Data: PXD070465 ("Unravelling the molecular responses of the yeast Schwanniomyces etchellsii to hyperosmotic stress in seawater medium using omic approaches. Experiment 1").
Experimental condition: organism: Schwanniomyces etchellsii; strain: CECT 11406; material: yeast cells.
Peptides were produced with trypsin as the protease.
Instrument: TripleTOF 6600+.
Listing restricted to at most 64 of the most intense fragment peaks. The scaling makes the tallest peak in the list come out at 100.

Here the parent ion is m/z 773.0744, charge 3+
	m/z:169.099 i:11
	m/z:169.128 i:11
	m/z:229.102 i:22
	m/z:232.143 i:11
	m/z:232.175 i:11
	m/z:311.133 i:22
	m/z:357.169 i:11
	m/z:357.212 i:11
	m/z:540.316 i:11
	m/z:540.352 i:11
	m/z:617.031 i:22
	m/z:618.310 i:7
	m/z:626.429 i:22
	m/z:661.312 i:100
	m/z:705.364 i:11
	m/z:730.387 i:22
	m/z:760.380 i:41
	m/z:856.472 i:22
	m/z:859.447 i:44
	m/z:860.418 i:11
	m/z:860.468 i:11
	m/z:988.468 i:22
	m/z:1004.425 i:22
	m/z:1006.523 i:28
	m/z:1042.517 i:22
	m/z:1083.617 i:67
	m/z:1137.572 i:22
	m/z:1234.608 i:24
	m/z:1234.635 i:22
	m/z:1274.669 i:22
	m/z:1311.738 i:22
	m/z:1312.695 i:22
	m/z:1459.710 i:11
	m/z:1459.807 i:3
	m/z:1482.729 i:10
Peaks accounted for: 661.312 y6 | 1083.617 b11 | 859.447 y8 | 760.380 y7 | 1006.523 y9 | 1234.608 y11 | 229.102 int. PM | 626.429 b6 | 1137.572 y10 | 169.099 int. AP
Putative peptide: KVIITAPSSDAPMFVVGVNEDK
Posterior probability: 90%
Modified residues: none
Intensity explained: 50%
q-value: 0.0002
Precursor neutral mass: 2316.201 Da
Order not shown by the fragments: K1-A6, P7-A11, G17-K22